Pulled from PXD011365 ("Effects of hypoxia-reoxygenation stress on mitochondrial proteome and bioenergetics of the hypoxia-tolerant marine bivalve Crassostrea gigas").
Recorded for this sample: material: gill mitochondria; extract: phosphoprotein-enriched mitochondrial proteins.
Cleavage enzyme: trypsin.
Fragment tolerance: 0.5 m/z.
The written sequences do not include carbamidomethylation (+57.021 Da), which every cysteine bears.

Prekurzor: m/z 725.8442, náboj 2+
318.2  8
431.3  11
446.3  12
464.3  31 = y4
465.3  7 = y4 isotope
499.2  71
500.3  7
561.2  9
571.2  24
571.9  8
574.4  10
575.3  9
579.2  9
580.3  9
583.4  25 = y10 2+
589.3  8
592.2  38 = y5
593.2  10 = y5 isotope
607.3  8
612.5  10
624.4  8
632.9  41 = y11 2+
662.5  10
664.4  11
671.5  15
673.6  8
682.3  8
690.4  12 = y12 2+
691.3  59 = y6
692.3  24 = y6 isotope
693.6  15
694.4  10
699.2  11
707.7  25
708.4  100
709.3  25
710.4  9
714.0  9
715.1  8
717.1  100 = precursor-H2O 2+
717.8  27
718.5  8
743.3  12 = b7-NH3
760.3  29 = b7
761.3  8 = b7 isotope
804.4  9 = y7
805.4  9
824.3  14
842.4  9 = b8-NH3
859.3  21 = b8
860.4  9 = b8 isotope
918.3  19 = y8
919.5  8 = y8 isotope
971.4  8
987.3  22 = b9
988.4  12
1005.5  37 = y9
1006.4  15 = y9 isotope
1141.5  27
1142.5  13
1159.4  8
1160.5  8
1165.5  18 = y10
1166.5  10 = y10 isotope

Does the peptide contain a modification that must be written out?
Negative.

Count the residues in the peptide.
Residue count: 13.

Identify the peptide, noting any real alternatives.
- ADVCSNIVQSTEK, very strong

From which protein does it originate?
AP-1 complex subunit gamma (A0A8W8K1C6), residues 436 to 448 (not unique: other genes encoding it, 4).

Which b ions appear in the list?
b7, b8 and b9.